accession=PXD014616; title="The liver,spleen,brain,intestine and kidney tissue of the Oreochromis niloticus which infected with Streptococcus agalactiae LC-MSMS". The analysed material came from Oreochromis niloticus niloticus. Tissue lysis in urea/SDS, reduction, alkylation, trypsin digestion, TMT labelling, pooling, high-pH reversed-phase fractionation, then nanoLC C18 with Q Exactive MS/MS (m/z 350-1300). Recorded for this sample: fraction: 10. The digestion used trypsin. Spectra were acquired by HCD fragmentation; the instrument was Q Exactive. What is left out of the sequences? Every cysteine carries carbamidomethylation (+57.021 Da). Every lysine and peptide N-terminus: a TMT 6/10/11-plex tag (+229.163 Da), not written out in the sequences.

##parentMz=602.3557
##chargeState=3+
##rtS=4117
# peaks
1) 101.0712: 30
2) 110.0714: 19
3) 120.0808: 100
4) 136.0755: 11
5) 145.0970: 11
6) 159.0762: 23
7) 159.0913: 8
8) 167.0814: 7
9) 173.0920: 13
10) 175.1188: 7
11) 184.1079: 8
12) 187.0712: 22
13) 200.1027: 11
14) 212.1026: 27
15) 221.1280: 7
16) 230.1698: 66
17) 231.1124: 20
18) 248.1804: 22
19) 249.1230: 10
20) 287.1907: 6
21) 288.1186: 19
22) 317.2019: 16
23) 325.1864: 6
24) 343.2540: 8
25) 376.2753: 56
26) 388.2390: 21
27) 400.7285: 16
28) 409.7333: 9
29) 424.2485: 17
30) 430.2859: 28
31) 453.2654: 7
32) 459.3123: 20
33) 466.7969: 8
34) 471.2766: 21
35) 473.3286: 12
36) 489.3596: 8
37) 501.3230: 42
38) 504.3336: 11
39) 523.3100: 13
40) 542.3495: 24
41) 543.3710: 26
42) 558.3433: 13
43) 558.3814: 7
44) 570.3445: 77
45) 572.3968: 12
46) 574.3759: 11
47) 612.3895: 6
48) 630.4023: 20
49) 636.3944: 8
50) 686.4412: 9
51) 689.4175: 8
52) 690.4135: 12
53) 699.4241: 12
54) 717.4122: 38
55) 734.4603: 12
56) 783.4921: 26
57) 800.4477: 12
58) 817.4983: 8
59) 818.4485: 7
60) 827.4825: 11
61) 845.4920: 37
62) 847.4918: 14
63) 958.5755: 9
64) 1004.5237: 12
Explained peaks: cleaved tag = 230.1698, y1 = 376.2753, b6 = 845.4920, imm(Q) = 101.0712, b2 = 430.2859, y5-CH4SO = 783.4921, b3 = 543.3710, y2-CH4SO = 459.3123, b4 = 630.4023, y5^2+ = 424.2485, b1 = 317.2019, y5 = 847.4918, y2 = 523.3100, b5-H2O = 699.4241, y3-CH4SO = 572.3968, b6-H2O = 827.4825, y4-CH4SO = 686.4412, b7 = 958.5755, a6 = 817.4983, y3 = 636.3944, b4-H2O = 612.3895, internal-LPN = 325.1864
Peptide call: SLLSSQLPNLM[Oxidation]K (confidence 99%)
Mods: oxidation on M11
Formula: C74[13C]8H143N17[15N]2O23S
Bond coverage: 9 of 11
Organism: Oreochromis niloticus
Observed mass: 1804.045 Da
Order not shown by the fragments: S5-Q6, P8-N9